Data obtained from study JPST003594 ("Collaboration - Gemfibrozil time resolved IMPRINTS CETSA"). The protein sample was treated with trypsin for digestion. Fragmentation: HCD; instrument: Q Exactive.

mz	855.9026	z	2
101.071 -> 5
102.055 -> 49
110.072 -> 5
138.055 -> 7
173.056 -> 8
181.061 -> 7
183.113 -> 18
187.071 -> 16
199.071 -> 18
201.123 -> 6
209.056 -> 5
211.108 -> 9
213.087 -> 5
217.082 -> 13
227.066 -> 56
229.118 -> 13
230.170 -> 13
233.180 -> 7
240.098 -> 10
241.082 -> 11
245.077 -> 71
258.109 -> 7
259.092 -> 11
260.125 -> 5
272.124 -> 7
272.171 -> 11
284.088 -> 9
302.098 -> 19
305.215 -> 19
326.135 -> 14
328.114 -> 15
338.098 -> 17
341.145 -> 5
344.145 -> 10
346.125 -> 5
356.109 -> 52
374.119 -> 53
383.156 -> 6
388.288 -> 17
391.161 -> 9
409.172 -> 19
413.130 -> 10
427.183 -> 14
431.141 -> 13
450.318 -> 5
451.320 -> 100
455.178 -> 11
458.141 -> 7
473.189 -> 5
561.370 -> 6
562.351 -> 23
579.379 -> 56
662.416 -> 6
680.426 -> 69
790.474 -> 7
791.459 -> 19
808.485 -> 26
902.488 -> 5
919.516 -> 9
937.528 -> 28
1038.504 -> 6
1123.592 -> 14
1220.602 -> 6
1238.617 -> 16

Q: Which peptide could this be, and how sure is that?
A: EDEVDGEEQTQK[TMTpro]
Estimated probability: 99%

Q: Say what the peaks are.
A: 451.320 = y1 | 579.379 = y2 | 680.426 = y3 | 808.485 = y4 | 937.528 = y5 | 1123.592 = y7 | 1238.617 = y8 | 245.077 = b2 | 374.119 = b3 | 473.189 = b4 | 561.370 = y2-18 | 562.351 = y2-17 | 662.416 = y3-18 | 790.474 = y4-18 | 791.459 = y4-17 | 919.516 = y5-18 | 1220.602 = y8-18 | 227.066 = b2-18 | 356.109 = b3-18 | 455.178 = b4-18 | 102.055 = a1 | 217.082 = a2 | 346.125 = a3 | 173.056 = int. DG | 187.071 = int. GE | 201.123 = int. EV-28 | 211.108 = int. EV-18 | 229.118 = int. EV | 240.098 = int. EQ-18 | 241.082 = int. EE-18 | 258.109 = int. EQ | 259.092 = int. EE | 272.124 = int. VDG | 284.088 = int. DGE-18 | 302.098 = int. DGE | 326.135 = int. DEV-18 | 344.145 = int. DEV | 431.141 = int. DGEE | 101.071 = immonium Q | 305.215 = intact tag

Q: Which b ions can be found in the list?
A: b2, b3 and b4.

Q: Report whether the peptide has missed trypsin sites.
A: No, none.

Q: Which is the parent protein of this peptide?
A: Craniofacial development protein 1 (CFDP1, Q9UEE9), residues 36 to 47.

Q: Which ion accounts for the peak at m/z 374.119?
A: The ion b3 accounts for m/z 374.119: the first 3 residues (EDE), charge 1+.